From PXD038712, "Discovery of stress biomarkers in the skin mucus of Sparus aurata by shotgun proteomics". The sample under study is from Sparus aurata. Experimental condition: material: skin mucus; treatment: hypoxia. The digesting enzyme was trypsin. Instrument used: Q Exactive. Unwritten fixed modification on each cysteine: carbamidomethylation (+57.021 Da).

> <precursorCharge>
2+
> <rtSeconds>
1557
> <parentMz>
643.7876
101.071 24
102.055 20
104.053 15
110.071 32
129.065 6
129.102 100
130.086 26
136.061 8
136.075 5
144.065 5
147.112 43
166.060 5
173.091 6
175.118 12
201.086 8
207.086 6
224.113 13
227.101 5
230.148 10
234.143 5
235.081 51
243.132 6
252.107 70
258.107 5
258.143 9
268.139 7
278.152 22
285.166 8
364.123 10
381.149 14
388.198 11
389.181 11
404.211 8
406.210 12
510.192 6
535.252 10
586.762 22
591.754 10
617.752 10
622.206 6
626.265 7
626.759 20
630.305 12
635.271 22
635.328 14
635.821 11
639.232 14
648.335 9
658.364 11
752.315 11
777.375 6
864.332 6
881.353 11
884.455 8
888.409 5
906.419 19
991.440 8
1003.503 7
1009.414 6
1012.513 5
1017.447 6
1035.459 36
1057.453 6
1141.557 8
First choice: NHEEELEQMK, 0.99
Modifications: none
Molecular formula: C52H83N15O21S
Calculated mass: 1285.5609 Da
Share of listed intensity explained: 73%
Bonds covered: 9 of 9
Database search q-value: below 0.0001
Protein match: Si:ch211-243g18.2 (si:ch211-243g18.2, A0A671XZM5)
Precursor neutral mass: 1285.561 Da
Stretches of unproven order: none
Peak annotations: 101.071 imm. Q, 102.055 imm. E, 104.053 imm. M, 110.071 imm. H, 129.102 y1-H2O, 130.086 y1-NH3, 147.112 y1, 224.113 a2, 235.081 b2-NH3, 243.132 int EL, 252.107 b2, 258.107 int EQ, 278.152 y2, 364.123 b3-NH3, 381.149 b3, 388.198 y3-H2O, 389.181 y3-NH3, 406.210 y3, 510.192 b4, 535.252 y4, 586.762 y9++, 622.206 b5-NH3, 635.271 precursor-NH3++, 639.232 b5, 648.335 y5, 752.315 b6, 777.375 y6, 864.332 b7-NH3, 881.353 b7, 888.409 y7-H2O, 906.419 y7, 1009.414 b8, 1017.447 y8-H2O, 1035.459 y8